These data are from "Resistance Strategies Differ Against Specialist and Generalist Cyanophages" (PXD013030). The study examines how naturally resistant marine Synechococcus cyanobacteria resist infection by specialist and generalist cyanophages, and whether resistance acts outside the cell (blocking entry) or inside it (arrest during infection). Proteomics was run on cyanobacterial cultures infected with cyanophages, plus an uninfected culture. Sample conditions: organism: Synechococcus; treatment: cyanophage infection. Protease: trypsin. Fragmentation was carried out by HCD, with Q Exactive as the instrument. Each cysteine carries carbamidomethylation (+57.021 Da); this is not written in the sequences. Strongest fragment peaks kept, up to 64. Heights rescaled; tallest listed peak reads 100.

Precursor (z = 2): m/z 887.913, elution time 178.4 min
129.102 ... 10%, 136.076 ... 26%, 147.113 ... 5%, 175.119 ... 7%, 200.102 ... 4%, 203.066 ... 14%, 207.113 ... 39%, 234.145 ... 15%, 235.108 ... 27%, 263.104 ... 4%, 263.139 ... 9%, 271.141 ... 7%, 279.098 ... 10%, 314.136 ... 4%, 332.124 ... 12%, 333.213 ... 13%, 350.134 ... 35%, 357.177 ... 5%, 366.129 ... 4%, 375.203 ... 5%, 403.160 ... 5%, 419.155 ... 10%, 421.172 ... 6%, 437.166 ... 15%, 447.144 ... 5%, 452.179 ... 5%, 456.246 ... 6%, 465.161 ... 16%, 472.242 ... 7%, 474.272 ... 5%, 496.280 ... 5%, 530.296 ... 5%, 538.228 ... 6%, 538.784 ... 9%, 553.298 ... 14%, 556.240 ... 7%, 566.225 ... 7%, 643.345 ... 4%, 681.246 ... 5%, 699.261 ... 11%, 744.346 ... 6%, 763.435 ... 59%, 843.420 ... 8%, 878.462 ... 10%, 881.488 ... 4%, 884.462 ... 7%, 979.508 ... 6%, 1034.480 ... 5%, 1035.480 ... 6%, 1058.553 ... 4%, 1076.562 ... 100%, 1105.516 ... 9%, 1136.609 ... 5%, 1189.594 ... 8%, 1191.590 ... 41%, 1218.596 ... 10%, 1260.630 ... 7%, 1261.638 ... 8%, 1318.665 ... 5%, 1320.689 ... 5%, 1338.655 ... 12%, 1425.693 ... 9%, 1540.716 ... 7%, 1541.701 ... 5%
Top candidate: AYDSFDPTDPLGYVSK - 0.99
Modified residues: none; Elemental formula: C81H115N17O28; Share of listed intensity explained: 76%; Bonds covered: 13 of 15; Termini: one end was not made by the enzyme
Peak annotations: {"y1-H2O": 129.102, "imm(Y)": 136.076, "y1": 147.113, "internal-DS": 203.066, "a2": 207.113, "y2": 234.145, "b2": 235.108, "internal-FD": 263.104, "internal-YV": 263.139, "internal-YD": 279.098, "internal-DPT": 314.136, "b3-H2O": 332.124, "y3": 333.213, "b3": 350.134, "internal-YDS": 366.129, "b4-H2O": 419.155, "b4": 437.166, "internal-DSFD": 465.161, "y4": 496.280, "internal-PLGYV": 530.296, "y10^2": 538.784, "y5": 553.298, "b5-H2O": 566.225, "b6-H2O": 681.246, "b6": 699.261, "y7": 763.435, "y8": 878.462, "y9": 979.508, "y10-H2O": 1058.553, "y10": 1076.562, "y11": 1191.590, "y12": 1338.655, "y13": 1425.693, "y14": 1540.716}